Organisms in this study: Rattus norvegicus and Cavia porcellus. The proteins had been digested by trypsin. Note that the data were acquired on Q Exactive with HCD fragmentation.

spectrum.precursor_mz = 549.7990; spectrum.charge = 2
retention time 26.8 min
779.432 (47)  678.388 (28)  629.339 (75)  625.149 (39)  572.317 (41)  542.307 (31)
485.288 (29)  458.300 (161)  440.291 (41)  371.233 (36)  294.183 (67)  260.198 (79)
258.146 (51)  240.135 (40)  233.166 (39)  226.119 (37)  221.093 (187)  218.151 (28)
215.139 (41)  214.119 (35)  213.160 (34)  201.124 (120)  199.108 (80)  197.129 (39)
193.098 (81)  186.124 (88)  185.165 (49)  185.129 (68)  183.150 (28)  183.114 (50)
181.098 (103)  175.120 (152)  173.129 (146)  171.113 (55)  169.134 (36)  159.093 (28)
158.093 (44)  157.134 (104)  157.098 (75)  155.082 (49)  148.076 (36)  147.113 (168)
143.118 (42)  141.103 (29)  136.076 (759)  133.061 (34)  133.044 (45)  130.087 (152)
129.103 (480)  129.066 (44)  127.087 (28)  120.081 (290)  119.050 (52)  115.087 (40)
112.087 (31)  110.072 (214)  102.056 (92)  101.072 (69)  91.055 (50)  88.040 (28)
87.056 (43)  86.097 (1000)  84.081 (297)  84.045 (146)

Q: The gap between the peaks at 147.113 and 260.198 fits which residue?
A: Spacing 113.085 -> leucine or isoleucine (L/I), residue mass 113.084.

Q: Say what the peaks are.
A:
| m/z | ion |
|---|---|
| 84.081 | immonium K-NH3 |
| 86.097 | immonium L/I |
| 129.103 | y1-H2O |
| 130.087 | y1-NH3 |
| 136.076 | immonium Y |
| 147.113 | y1 |
| 157.098 | int(GV) |
| 171.113 | int(PT-CO) |
| 173.129 | int(VT-CO) |
| 181.098 | int(PT-H2O) |
| 183.114 | int(VT-H2O) |
| 193.098 | a2 |
| 197.129 | int(TL-H2O) |
| 199.108 | int(PT) |
| 201.124 | int(VT) |
| 215.139 | int(TL) |
| 221.093 | b2 |
| 240.135 | int(GVT-H2O) |
| 258.146 | int(GVT) |
| 260.198 | y2 |
| 440.291 | y4-H2O |
| 458.300 | y4 |
| 678.388 | y6 |
| 779.432 | y7 |

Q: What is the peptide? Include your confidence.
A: YGVTGYPTLK
Est. probability: 99%

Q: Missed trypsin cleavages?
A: Zero.

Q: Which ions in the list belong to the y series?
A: y1, y2, y4, y6 and y7.